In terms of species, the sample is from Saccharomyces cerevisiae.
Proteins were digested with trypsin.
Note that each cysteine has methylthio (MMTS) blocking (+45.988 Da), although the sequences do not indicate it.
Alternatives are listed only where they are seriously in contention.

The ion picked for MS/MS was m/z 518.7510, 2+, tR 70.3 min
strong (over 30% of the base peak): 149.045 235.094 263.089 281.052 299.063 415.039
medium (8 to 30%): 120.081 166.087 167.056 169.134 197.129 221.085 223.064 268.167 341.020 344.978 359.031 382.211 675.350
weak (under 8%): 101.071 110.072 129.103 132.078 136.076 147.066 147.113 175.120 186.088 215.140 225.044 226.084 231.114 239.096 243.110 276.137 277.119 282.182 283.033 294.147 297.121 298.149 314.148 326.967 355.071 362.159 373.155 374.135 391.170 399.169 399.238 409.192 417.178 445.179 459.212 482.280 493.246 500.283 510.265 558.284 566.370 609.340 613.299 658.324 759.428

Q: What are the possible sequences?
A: LCVPVANQF
Match confidence: 99%
Next best: none

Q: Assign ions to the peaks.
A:
263.089  b(2)
235.094  a(2)
120.081  Imm-F
166.087  y(1)
268.167  int. PVA
382.211  int. PVAN
675.350  y(6)
658.324  y(6)-NH3
101.071  Imm-Q
277.119  y(2)-NH3
276.137  y(2)-H2O
294.147  y(2)
314.148  int. ANQ
459.212  b(4)
558.284  b(5)
362.159  b(3)

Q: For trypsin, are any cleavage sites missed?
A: It has none.

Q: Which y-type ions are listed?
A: y1, y2 and y6.